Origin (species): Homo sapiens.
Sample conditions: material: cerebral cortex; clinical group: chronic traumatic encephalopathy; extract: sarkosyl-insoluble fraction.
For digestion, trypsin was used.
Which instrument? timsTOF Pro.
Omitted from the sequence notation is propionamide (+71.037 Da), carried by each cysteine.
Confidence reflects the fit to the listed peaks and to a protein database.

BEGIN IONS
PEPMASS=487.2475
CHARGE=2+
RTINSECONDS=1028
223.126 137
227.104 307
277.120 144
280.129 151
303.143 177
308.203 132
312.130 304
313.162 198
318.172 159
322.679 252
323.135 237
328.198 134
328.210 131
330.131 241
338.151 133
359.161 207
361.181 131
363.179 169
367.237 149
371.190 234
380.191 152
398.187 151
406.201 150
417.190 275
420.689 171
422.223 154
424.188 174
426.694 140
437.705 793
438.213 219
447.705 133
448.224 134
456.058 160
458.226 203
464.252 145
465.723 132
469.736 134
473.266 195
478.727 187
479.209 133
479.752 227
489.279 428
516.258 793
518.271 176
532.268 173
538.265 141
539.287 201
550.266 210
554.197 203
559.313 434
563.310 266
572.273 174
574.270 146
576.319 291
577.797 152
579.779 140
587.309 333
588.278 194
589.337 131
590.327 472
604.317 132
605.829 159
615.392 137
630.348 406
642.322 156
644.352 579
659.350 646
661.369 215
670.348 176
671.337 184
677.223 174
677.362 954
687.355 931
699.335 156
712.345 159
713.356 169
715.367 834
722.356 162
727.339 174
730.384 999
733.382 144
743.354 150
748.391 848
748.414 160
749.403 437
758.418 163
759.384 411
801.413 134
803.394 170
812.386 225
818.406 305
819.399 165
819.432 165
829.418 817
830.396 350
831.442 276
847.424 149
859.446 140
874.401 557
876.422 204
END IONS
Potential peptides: {"VDDKVNFH": 0.99}
Modifications: none; Chemical formula: C43H64N12O14; Monoisotopic mass: 972.4665 Da; Error: +14.3 ppm; Backbone bonds with an ion: 7 of 7; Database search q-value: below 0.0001; Organism: Homo sapiens
Assigned peaks: 303.143: y2 +FH; 417.190: y3 +N; 516.258: y4 +V; 644.352: y5 +K; 322.679: y5++; 759.384: y6 +D; 380.191: y6++; 874.401: y7 +D; 437.705: y7++; 330.131: b3 +VDD; 458.226: b4 +K; 671.337: b6 +VN; 818.406: b7 +F; 371.190: y6-H2O++; 539.287: b5-H2O; 478.727: precursor-NH3++; 489.279: internal KVNF